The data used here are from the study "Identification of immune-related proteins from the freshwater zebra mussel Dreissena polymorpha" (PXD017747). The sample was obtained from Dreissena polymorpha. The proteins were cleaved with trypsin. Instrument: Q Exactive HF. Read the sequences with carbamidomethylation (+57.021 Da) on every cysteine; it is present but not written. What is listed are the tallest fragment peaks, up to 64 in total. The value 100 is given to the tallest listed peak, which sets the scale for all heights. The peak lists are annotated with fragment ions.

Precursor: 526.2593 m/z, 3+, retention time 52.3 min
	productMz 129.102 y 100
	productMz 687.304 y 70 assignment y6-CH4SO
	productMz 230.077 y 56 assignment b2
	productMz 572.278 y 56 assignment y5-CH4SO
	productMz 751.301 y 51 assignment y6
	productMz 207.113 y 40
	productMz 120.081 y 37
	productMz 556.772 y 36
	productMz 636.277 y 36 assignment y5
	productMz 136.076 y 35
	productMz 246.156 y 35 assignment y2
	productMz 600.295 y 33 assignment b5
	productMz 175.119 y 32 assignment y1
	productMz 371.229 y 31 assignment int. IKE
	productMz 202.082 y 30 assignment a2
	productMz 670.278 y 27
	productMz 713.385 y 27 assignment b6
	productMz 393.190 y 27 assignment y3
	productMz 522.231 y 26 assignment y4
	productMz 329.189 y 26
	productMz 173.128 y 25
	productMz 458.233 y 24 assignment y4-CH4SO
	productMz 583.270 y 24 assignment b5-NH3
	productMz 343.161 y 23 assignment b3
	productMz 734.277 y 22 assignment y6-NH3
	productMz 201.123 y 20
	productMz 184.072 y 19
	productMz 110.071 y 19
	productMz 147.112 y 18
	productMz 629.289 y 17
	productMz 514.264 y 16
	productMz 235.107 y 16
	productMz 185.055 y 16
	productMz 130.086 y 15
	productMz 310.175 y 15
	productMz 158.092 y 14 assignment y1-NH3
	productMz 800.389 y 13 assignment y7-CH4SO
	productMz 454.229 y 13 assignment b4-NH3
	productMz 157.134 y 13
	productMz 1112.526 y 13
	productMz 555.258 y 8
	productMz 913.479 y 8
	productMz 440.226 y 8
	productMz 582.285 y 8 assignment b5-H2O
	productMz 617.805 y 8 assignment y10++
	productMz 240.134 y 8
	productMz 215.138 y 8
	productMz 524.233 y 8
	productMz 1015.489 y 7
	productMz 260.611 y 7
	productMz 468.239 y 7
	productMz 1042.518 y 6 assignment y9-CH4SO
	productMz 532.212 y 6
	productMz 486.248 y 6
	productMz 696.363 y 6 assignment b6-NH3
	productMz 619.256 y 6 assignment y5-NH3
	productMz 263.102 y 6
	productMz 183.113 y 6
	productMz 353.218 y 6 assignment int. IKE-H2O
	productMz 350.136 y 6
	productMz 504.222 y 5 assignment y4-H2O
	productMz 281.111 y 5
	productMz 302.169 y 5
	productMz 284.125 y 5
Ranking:
* NDIKELLDNEM[Oxidation]AR (0.99)
Modified residues: oxidation on M11
Theoretical neutral mass: 1575.7563 Da
Matched intensity: 52%
Backbone bonds with an ion: 10 of 12
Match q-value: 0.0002
Protein: C-type lectin domain-containing protein (DPMN_120868, A0A9D4GPR0)
Protein positions: 129-141
Taxon: Dreissena polymorpha
Neutral mass: 1575.756 Da
Stretches of unproven order: N1-D2, K4-E5